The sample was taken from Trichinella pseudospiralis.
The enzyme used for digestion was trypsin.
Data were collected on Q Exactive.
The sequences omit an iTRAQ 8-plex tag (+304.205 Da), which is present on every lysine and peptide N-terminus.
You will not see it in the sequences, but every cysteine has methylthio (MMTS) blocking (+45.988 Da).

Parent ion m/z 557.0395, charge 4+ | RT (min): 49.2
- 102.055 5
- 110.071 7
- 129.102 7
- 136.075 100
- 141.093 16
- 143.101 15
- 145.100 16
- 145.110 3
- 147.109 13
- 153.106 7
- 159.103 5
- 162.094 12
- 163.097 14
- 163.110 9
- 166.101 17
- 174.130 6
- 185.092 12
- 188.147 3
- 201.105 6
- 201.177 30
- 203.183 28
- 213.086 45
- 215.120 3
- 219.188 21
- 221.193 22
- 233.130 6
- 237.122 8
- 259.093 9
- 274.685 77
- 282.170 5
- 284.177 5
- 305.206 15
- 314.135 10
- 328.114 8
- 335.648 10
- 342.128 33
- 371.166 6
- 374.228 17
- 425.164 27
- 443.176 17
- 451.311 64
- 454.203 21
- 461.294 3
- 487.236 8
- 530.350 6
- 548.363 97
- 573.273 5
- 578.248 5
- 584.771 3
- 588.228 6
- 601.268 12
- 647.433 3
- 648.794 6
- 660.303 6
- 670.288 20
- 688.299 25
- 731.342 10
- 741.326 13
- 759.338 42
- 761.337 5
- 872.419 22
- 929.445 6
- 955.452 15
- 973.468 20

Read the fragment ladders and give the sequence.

With a charge of 4+, the precursor at m/z 557.0395 amounts to 2224.129 Da as a neutral molecule.

y ladder from the C-terminus, baseline water + proton = 19.018:
y1 451.311: +432.293 = K(+304.21)
y2 548.363: +97.052 = P
y3 647.433: +99.070 = V
Going from the last y ion to the whole peptide (MH+): 1577.70 = unidentified residues

The b ions, taken from the N-terminus, build up from a proton (1.007):
b1 454.203: +453.196 = C(+45.99) with the terminal +304.21
b2 601.268: +147.065 = F
b3 688.299: +87.031 = S
b4 759.338: +71.039 = A
b5 872.419: +113.081 = L/I
b6 973.468: +101.049 = T

Between the cleavages of b 973.468 and y 647.433, by the precursor mass: 605.24 = unidentified residues

That gives CFSALT{605.24}VPK; these steps do not settle the rest. Each L may be isoleucine.

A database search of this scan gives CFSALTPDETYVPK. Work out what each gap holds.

Gap 605.24 -> PDETY (605.233)
The peptide's calculated mass is 2224.137 Da.

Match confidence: near certain
Peaks accounted for: 451.311 y_1, 548.363 y_2, 274.685 y_2 2+, 647.433 y_3, 454.203 b_1, 601.268 b_2, 688.299 b_3, 759.338 b_4, 872.419 b_5, 973.468 b_6, 530.350 y_2-H2O, 670.288 b_3-H2O, 741.326 b_4-H2O, 955.452 b_6-H2O, 573.273 a_2, 660.303 a_3, 731.342 a_4, 213.086 internal PD, 102.055 immonium E, 136.075 immonium Y, 305.206 intact tag